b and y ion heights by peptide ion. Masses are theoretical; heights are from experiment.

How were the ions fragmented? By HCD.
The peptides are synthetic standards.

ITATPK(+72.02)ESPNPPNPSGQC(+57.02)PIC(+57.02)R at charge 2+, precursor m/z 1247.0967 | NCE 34
1496.67 1000 (y13),
1188.52 881 (y10),
748.84 321 (y13(2+)),
387.22 88 (b4),
215.14 60 (b2),
175.12 93 (y1)

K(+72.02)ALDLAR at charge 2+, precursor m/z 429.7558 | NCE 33
658.39 866 (y6),
587.35 1000 (y5),
500.27 24 (b4),
474.27 349 (y4),
385.24 110 (b3),
359.24 536 (y3),
294.18 14 (y5(2+)),
272.16 174 (b2),
246.16 69 (y2),
175.12 327 (y1)

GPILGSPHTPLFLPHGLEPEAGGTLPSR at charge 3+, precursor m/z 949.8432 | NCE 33
1988.06 88 (y19),
1777.92 28 (y17),
1630.85 57 (y16),
1517.77 490 (y15),
1420.72 126 (y14),
1330.75 264 (b13),
1290.68 37 (y25(2+)),
1283.66 474 (y13),
1234.14 88 (y24(2+)),
1226.64 170 (y12),
1217.67 104 (b12),
1205.63 37 (y23(2+)),
1162.11 210 (y22(2+)),
1113.55 280 (y11),
1070.60 33 (b11),
1045.56 102 (b20(2+)),
1045.06 73 (y20(2+)),
994.53 196 (y19(2+)),
984.51 1000 (y10),
932.51 96 (b18(2+)),
887.46 76 (y9),
867.99 36 (b17(2+)),
860.46 139 (b9),
815.93 29 (y16(2+)),
811.45 57 (b16(2+)),
782.94 38 (b15(2+)),
759.39 197 (y15(2+)),
758.42 156 (y8),
710.86 114 (y14(2+)),
687.38 81 (y7),
630.36 21 (y6),
609.34 46 (b12(2+)),
525.30 63 (b6),
492.76 49 (y10(2+)),
438.27 48 (b5),
381.25 59 (b4),
359.20 77 (y3),
344.19 53 (y7(2+)),
268.17 337 (b3),
175.12 83 (y1),
155.08 265 (b2)

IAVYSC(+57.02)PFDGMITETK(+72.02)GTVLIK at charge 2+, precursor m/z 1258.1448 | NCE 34
1821.97 573 (y16),
1724.91 74 (y15),
1577.85 211 (y14),
1462.82 456 (y13),
1405.80 96 (y12),
1274.76 399 (y11),
1161.67 690 (y10),
1060.62 221 (y9),
931.58 420 (y8),
911.49 86 (y16(2+)),
830.53 301 (y7),
703.40 55 (y12(2+)),
630.42 442 (y6),
573.40 89 (y5),
534.29 70 (b5),
472.35 191 (y4),
447.26 114 (b4),
373.28 270 (y3),
284.20 764 (b3),
260.20 232 (y2),
185.13 1000 (b2),
147.11 209 (y1)

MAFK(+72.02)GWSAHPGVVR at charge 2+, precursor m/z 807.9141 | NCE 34
1412.74 68 (y12),
1265.67 234 (y11),
1088.50 52 (b9),
1065.56 1000 (y10),
1008.54 222 (y9),
951.44 25 (b8),
822.46 445 (y8),
793.37 19 (b6),
735.43 169 (y7),
706.88 64 (y12(2+)),
664.39 209 (y6),
633.34 116 (y11(2+)),
607.29 22 (b5),
550.27 41 (b4),
533.28 45 (y10(2+)),
527.33 660 (y5),
504.77 32 (y9(2+)),
430.28 50 (y4),
350.15 83 (b3),
274.19 43 (y2),
203.08 170 (b2),
175.12 259 (y1)

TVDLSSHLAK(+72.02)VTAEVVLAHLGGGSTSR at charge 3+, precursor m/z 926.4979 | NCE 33
1623.86 152 (b15),
1554.82 182 (y16),
1524.79 226 (b14),
1382.74 194 (y14),
1253.70 186 (y13),
1223.66 418 (b11),
1154.63 360 (y12),
1124.59 491 (b10),
1055.56 662 (y11),
942.48 910 (y10),
924.48 350 (b9),
871.44 1000 (y9),
853.44 149 (b8),
762.90 372 (b14(2+)),
740.36 245 (b7),
734.38 718 (y8),
662.86 284 (b12(2+)),
621.30 930 (y7),
564.27 137 (y6),
562.80 175 (b10(2+)),
528.28 147 (y11(2+)),
436.22 413 (y9(2+)),
316.15 418 (b3),
201.12 318 (b2),
175.12 438 (y1)

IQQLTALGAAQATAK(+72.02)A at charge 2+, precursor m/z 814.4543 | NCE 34
896.52 154 (b9),
768.46 94 (b7),
655.38 284 (b6),
584.34 102 (b5),
483.29 180 (b4),
370.21 542 (b3),
361.21 236 (y3),
290.17 1000 (y2),
242.15 545 (b2)

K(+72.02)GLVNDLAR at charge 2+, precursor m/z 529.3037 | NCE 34
857.48 539 (y8),
800.46 271 (y7),
687.38 466 (y6),
588.31 312 (y5),
474.27 73 (y4),
470.30 33 (b4),
429.25 38 (y8(2+)),
371.23 345 (b3),
359.24 320 (y3),
258.14 336 (b2),
246.16 41 (y2),
175.12 1000 (y1)